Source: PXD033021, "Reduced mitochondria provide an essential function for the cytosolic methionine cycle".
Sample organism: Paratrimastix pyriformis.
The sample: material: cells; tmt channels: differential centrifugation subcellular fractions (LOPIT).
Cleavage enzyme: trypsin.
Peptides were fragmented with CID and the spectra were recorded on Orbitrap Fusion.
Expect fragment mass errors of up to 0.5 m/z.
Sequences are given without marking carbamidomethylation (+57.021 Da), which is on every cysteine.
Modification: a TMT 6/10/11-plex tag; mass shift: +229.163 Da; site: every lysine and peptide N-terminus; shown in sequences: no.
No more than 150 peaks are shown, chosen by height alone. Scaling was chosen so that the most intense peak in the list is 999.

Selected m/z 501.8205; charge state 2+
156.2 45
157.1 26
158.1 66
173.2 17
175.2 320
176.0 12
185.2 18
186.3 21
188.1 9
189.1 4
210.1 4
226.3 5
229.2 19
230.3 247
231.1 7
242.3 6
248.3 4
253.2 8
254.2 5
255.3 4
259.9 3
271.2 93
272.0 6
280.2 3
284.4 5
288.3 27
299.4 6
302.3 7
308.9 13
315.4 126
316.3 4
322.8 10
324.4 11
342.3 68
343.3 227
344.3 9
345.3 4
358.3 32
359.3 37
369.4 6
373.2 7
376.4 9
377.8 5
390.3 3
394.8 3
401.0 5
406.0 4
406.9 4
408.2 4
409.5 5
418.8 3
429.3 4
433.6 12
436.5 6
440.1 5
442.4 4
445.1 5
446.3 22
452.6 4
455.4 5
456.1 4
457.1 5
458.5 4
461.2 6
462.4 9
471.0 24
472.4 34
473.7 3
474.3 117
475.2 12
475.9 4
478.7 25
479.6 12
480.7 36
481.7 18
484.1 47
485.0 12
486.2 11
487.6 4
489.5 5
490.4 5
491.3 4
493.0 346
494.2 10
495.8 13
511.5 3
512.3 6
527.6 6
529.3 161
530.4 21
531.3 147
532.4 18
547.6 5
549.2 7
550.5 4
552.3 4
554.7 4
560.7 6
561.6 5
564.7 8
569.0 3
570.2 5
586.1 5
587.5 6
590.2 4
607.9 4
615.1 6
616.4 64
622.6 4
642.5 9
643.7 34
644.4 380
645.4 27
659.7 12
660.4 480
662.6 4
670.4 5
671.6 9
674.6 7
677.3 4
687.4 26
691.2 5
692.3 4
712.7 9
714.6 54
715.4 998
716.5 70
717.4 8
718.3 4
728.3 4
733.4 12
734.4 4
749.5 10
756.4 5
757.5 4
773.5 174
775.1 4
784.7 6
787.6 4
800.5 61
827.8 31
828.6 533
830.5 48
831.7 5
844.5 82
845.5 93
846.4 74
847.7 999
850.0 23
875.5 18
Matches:
1. LMGIAIR (50%)
2. IMGIALR (50%)
Leucine and isoleucine cannot be told apart here.
Assignments, assuming the first:
175.2,y1+
288.3,y2+
359.3,y3+
472.4,y4+
529.3,y5+
660.4,y6+
343.3,b1+
474.3,b2+
531.3,b3+
644.4,b4+
715.4,b5+
828.6,b6+
158.1,y1-NH3+
271.2,y2-NH3+
342.3,y3-NH3+
315.4,a1+
446.3,a2+
616.4,a4+
493.0,precursor-H2O++
475.2,b2+ isotope
530.4,y5+ isotope
532.4,b3+ isotope
645.4,b4+ isotope
716.5,b5+ isotope